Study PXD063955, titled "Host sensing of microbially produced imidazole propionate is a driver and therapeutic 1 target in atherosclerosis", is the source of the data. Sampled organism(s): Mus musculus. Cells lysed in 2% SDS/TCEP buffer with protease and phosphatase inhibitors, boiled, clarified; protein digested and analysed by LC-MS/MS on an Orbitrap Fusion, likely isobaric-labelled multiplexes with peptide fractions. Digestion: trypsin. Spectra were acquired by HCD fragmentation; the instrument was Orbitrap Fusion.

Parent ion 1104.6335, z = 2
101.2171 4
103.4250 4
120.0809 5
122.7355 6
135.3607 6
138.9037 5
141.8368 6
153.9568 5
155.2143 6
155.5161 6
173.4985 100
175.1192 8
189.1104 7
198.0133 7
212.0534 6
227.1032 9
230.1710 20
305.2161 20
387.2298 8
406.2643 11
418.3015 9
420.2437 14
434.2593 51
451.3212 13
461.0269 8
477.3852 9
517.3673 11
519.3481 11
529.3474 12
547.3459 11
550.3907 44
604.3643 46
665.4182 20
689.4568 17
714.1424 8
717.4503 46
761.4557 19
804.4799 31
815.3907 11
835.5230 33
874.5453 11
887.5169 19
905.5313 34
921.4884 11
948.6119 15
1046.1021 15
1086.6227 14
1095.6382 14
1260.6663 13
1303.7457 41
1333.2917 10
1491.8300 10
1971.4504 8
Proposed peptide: (+304.21)-ELGISTPEELGLDK(+304.21)V [99%]
Molecular formula: C86[13C]14H168N18[15N]4O32 | Monoisotopic mass: 2207.2546 Da | Share of listed intensity explained: 57% | Backbone bonds with an ion: 11 of 14 | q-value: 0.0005 | Protein: Cytochrome c oxidase subunit 5A, mitochondrial (Cox5a, P12787) | Protein positions: 132-146 | Precursor neutral mass: 2207.252 Da | Specificity: one end was not made by the enzyme | Residues the ladder does not order: P7-E9, G11-L12
Peaks accounted for: 227.1032 int. PE, 305.2161 cleaved tag, 406.2643 a1, 434.2593 b1, 519.3481 a2, 547.3459 b2, 550.3907 y2, 604.3643 b3, 665.4182 y3, 689.4568 a4, 717.4503 b4, 804.4799 b5, 835.5230 y5, 887.5169 b6-H2O, 905.5313 b6, 948.6119 y6, 1046.1021 b14^2+, 1095.6382 precursor-H2O^2+, 1260.6663 b9, 1303.7457 y9, 1491.8300 y11